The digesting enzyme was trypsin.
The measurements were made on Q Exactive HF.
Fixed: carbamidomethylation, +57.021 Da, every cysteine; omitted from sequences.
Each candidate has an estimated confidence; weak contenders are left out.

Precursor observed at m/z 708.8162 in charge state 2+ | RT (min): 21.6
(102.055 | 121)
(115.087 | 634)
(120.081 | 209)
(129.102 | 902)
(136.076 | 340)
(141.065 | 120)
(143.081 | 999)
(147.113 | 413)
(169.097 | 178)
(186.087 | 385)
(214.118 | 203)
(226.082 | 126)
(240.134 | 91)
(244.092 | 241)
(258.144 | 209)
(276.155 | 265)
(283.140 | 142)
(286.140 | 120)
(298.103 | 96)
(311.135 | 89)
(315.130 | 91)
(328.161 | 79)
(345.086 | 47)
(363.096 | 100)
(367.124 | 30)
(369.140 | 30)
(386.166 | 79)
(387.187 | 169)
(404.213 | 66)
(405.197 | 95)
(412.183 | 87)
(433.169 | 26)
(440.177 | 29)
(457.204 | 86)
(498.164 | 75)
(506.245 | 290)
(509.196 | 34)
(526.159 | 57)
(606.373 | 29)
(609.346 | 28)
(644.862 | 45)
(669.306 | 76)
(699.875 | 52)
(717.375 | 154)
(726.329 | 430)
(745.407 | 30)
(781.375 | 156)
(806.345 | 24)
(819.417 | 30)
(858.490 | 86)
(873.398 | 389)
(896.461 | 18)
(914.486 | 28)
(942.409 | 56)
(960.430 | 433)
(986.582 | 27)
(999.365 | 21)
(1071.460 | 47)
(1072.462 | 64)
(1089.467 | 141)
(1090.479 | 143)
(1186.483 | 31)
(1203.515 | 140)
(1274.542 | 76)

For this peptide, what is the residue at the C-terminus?
K, that is, lysine.

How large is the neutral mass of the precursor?
A neutral mass of 1415.618 Da follows from (m/z − 1.00728) × 2.

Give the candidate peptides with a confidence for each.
{"AAANESFGYTEEK": 0.99}

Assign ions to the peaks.
102.055 imm E, 115.087 a2, 120.081 imm F, 129.102 y1-H2O, 136.076 imm Y, 143.081 b2, 147.113 y1, 186.087 internal AN, 214.118 b3, 226.082 internal NE-H2O, 244.092 internal NE, 258.144 y2-H2O, 276.155 y2, 311.135 b4-NH3, 315.130 internal ANE, 328.161 b4, 386.166 internal AANE, 387.187 y3-H2O, 405.197 y3, 440.177 b5-NH3, 457.204 b5, 506.245 y4, 669.306 y5, 726.329 y6, 873.398 y7, 960.430 y8, 1071.460 y9-H2O, 1089.467 y9, 1090.479 y9 M+1, 1186.483 y10-NH3, 1203.515 y10, 1274.542 y11

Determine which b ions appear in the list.
b2, b3, b4 and b5.